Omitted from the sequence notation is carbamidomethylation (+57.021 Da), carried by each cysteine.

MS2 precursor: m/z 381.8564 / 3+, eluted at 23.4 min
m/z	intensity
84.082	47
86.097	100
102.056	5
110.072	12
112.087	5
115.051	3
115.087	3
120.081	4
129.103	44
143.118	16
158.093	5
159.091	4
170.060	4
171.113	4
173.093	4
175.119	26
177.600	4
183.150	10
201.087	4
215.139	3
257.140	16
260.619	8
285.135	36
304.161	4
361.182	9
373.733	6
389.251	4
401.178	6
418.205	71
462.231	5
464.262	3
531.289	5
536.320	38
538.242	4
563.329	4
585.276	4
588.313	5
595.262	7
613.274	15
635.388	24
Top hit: HFPSSGLGGER
Conf.: 99%
Lower-ranked matches: none
Formula: C49H74N16O16
Theoretical neutral mass: 1142.5469 Da
Error: +0.4 ppm
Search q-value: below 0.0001
Protein match: TRAP dicarboxylate transporter, DctP subunit (Pden_4715, A1BB82)
Marked peaks:
84.082	47	?
86.097	100	imm L/I
102.056	5	imm E
110.072	12	imm H
112.087	5	imm R-NH3
115.051	3	internal-GG
115.087	3	?
120.081	4	imm F
129.103	44	?
143.118	16	internal-GL-CO
158.093	5	y1-NH3
159.091	4	?
170.060	4	?
171.113	4	internal-GL
173.093	4	?
175.119	26	y1
177.600	4	?
183.150	10	?
201.087	4	?
215.139	3	?
257.140	16	a2
260.619	8	?
285.135	36	b2
304.161	4	y2
361.182	9	y3
373.733	6	?
389.251	4	?
401.178	6	y4-NH3
418.205	71	y4
462.231	5	?
464.262	3	?
531.289	5	y5
536.320	38	?
538.242	4	b5-H2O
563.329	4	?
585.276	4	a6
588.313	5	y6
595.262	7	b6-H2O
613.274	15	b6
635.388	24	?

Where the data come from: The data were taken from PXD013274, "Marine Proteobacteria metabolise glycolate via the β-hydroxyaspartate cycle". Sample organism: Paracoccus denitrificans PD1222. Conditions of this sample: strain: PD1222; material: cells; time: mid-exponential phase; extract: SDS lysate, tryptic peptides (SP3). Protease: trypsin. Instrument = Q Exactive.